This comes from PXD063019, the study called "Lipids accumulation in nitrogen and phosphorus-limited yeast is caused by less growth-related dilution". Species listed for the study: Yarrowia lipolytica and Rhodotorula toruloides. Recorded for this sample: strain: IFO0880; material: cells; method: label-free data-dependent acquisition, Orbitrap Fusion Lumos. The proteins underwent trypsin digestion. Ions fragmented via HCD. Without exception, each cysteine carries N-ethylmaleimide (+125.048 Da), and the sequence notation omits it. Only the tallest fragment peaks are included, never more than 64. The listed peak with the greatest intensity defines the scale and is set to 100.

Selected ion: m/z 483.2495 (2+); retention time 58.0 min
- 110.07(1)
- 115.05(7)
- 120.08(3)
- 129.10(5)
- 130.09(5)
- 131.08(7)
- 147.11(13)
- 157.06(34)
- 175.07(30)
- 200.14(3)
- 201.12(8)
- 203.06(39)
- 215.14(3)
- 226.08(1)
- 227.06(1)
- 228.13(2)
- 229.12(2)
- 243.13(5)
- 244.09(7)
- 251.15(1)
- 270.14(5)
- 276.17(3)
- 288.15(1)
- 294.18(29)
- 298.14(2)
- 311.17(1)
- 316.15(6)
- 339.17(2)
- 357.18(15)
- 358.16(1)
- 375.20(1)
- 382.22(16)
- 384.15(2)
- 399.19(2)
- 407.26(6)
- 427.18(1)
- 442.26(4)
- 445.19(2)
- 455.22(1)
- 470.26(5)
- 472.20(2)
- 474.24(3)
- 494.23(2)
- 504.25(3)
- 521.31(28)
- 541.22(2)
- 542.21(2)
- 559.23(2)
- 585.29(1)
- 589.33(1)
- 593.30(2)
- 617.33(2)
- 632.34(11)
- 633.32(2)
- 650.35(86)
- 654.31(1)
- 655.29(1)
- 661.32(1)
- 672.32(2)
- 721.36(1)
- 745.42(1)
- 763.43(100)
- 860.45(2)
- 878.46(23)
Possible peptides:
* SDIENIFK (prob. 0.99)
Mods: none
Molecular formula: C43H68N10O15
Theoretical neutral mass: 964.4866 Da
Intensity explained: 86%
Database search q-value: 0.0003
Residues the ladder does not order: none
Explained peaks:
120.08  Imm-F
129.10  y1-H2O
130.09  y1-NH3
147.11  y1
175.07  a2
200.14  int(NI-CO)
201.12  int(DI-CO)
203.06  b2
215.14  int(IE-CO)
226.08  int(EN-H2O)
228.13  int(NI)
229.12  int(DI)
243.13  int(IE)
244.09  int(EN)
276.17  y2-H2O
288.15  a3
294.18  y2
298.14  b3-H2O
316.15  b3
339.17  int(IEN-H2O)
357.18  int(IEN)
358.16  int(DIE)
375.20  int(NIF)
382.22  y6^2
407.26  y3
427.18  b4-H2O
445.19  b4
470.26  int(IENI)
472.20  int(DIEN)
474.24  precursor-H2O^2
521.31  y4
541.22  b5-H2O
542.21  b5-NH3
559.23  b5
632.34  y5-H2O
633.32  y5-NH3
650.35  y5
654.31  b6-H2O
655.29  b6-NH3
672.32  b6
745.42  y6-H2O
763.43  y6
860.45  y7-H2O
878.46  y7